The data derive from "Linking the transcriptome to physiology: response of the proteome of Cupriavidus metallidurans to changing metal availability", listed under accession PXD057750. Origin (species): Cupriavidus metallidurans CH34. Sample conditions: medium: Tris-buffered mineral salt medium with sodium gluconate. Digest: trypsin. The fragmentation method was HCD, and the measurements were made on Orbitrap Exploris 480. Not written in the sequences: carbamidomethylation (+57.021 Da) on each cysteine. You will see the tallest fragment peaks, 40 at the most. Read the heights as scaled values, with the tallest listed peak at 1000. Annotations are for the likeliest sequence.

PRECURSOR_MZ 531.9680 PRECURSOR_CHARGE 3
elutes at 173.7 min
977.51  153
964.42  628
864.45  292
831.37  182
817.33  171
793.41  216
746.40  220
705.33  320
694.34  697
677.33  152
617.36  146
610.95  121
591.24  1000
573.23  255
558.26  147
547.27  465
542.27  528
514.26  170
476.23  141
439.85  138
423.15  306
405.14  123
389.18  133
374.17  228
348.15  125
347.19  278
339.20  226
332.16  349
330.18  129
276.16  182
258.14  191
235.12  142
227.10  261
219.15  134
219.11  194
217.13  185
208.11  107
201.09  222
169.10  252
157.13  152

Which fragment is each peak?
y(2) +EK = 276.16, y(3) +A = 347.19, y(4) +E = 476.23, y(5) +A = 547.27, y(6) +F = 694.34, y(7) +V = 793.41, y(8) +A = 864.45, y(9) +L = 977.51, b(6) = 617.36, y(2)-H2O = 258.14, y(6)-NH3 = 677.33

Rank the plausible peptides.
VGIFSILAVFAEAEK, probability 99%

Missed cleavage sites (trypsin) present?
No missed cleavages.

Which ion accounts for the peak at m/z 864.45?
For m/z 864.45, the assignment is y(8): the last 8 residues (AVFAEAEK), charge 1+.